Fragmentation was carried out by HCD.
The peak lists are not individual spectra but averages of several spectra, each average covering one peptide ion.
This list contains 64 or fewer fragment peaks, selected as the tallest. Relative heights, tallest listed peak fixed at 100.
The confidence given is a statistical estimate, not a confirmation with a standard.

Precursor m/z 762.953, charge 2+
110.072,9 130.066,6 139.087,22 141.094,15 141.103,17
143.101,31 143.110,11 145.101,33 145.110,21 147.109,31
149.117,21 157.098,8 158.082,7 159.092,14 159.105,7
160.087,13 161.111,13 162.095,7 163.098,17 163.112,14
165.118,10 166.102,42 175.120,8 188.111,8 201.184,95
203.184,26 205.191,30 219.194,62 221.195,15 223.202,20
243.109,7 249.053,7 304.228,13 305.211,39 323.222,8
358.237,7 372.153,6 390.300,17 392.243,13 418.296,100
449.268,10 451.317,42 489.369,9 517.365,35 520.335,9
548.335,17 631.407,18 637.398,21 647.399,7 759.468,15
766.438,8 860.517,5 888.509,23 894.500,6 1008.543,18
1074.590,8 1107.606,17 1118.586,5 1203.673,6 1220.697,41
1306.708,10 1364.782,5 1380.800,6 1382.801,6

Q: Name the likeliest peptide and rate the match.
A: (+304.21)-LVNQEWK(+304.21) (99%)

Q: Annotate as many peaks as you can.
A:
y1+ 451.32
y2+ 637.40
y3+ 766.44
y4+ 894.50
y5+ 1008.54
y6+ 1107.61
b1+ 418.30
b2+ 517.37
b3+ 631.41
b4+ 759.47
b5+ 888.51
b6+ 1074.59
a1+ 390.30
a2+ 489.37
a5+ 860.52
int. NQE 372.15
imm W 159.09
cleaved tag 305.21

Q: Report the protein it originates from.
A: Periplasmic oligopeptide-binding protein OppA (oppA, P23843), residues 418 to 424.

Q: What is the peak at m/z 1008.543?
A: At m/z 1008.543: y5+, corresponding to the last 5 residues (NQEWK), charge 1+.

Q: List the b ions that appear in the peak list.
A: b1, b2, b3, b4, b5 and b6.

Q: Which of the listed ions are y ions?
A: y1, y2, y3, y4, y5 and y6.